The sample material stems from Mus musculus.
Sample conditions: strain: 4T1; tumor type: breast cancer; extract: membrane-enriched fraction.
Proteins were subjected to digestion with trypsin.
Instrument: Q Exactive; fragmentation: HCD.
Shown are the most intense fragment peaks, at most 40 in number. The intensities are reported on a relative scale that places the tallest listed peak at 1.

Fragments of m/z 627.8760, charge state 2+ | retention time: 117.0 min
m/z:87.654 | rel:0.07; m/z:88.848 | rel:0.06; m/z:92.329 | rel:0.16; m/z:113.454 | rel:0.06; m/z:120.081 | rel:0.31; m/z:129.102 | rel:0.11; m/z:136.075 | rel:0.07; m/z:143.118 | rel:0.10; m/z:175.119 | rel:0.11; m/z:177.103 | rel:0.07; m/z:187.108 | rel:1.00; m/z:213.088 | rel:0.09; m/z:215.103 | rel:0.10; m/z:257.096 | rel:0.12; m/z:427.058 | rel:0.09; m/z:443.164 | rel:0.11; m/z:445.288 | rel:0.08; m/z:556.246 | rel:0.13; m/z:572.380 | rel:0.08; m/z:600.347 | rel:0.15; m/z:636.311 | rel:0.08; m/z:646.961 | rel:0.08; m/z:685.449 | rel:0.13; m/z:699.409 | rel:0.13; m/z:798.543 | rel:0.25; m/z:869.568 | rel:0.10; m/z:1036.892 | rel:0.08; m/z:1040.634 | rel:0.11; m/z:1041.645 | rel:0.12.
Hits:
1. DVGNALLNVVLK - 0.90
PTMs: none | Theoretical neutral mass: 1253.7343 Da | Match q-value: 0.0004 | Protein match: Mediator of RNA polymerase II transcription subunit 23 (Med23, Q80YQ2) | Neutral mass: 1253.737 Da | Order not fixed by the main ion series: D1-V2, G3-N4, N8-K12
Explained peaks: y5 572.380, y6 685.449, y7 798.543, y8 869.568, y10 1040.634, b2 215.103, y1-H2O 129.102, a2 187.108, y10 M+1 1041.645